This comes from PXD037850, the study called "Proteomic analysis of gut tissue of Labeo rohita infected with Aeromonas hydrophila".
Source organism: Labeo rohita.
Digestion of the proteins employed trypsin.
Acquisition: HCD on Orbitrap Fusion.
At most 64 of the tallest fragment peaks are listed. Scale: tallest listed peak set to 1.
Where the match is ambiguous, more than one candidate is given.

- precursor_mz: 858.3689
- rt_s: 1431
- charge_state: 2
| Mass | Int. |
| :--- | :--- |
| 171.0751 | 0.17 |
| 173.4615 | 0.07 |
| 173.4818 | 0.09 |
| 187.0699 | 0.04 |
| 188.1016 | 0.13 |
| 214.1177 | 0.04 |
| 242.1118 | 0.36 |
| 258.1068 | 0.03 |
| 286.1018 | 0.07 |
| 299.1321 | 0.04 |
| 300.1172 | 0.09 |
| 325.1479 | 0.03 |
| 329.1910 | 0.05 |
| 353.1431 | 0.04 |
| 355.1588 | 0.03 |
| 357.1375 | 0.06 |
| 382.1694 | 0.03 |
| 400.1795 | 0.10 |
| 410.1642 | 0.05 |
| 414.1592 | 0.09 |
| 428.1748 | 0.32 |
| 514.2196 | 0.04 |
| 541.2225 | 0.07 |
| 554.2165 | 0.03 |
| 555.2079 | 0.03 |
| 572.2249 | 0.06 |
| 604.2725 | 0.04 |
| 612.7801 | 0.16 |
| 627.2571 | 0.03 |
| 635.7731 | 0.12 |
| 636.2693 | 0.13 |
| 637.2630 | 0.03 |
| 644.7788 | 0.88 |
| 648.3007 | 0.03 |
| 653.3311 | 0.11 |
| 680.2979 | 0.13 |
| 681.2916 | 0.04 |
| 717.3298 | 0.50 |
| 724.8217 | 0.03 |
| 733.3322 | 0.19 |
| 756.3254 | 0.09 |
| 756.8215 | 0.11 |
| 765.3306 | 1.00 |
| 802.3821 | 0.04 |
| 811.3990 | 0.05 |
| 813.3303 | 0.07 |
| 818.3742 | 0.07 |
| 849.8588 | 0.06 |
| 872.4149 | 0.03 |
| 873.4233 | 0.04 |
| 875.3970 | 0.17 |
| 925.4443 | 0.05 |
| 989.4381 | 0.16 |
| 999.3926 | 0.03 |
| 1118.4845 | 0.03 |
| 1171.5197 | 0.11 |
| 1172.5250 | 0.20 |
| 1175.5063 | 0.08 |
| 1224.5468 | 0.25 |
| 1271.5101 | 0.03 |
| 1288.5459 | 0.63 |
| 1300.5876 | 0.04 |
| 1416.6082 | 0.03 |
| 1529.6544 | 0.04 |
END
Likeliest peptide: GEP(ox)GAP(ox)GENGTP(ox)GAM(ox)GPR
Confidence in the match: medium
Alternatives: none
Observed mass: 1714.723 Da
What each peak is: 171.08 = int(P(ox)G), 187.07 = b2, 242.11 = int(P(ox)GA), 299.13 = int(GAP(ox)G), 300.12 = b3, 329.19 = y3, 355.16 = int(P(ox)GAP(ox)), 357.14 = b4, 400.18 = a5, 410.16 = b5-H2O, 414.16 = int(P(ox)GEN), 428.17 = b5, 541.22 = b6, 572.22 = int(P(ox)GENGT), 612.78 = y13-CH4SO^2, 635.77 = y13-H2O^2, 636.27 = y13-NH3^2, 644.78 = y13^2, 648.30 = y14-CH4SO^2, 653.33 = y7-CH4SO, 680.30 = y14^2, 717.33 = y7, 733.33 = y16-CH4SO^2, 756.33 = y16-H2O^2, 756.82 = y16-NH3^2, 765.33 = y16^2, 811.40 = y9-CH4SO, 818.37 = y8, 875.40 = y9, 925.44 = y10-CH4SO, 989.44 = y10, 999.39 = b11, 1118.48 = y11, 1175.51 = y12, 1224.55 = y13-CH4SO, 1288.55 = y13, 1416.61 = y15, 1529.65 = y16